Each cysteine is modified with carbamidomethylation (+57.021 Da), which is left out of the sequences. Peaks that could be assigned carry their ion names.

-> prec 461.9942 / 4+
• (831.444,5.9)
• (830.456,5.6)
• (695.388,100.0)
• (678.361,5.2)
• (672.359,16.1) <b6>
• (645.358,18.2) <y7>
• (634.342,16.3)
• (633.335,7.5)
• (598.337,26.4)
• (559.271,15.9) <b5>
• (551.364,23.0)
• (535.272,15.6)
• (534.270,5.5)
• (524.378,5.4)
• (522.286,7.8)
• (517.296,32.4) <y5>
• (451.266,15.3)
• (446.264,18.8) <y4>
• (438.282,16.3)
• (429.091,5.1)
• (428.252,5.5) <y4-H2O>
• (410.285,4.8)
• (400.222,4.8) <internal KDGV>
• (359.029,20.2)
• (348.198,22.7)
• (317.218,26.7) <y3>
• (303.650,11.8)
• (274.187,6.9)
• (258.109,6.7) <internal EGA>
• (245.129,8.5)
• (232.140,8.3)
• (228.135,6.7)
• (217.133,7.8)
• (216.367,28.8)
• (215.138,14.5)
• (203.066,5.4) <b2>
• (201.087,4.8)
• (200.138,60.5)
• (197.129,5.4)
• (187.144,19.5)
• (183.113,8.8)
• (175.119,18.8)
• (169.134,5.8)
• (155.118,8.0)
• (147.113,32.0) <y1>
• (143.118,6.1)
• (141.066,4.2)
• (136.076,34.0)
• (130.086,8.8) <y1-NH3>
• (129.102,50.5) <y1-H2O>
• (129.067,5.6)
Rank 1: DSIKDIKDGVEGAAEGIK (confidence 0.90)
Mods: none
Calculated monoisotopic mass: 1843.9527 Da
Precursor mass error: -2.7 ppm
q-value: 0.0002
Order not fixed by the main ion series: D1-S2, I3-D5, K7-E11, G12-A13, G16-I17

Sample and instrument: Species: Streptococcus mutans serotype C. Proteins were subjected to digestion with trypsin. The measurements were made on Q Exactive HF.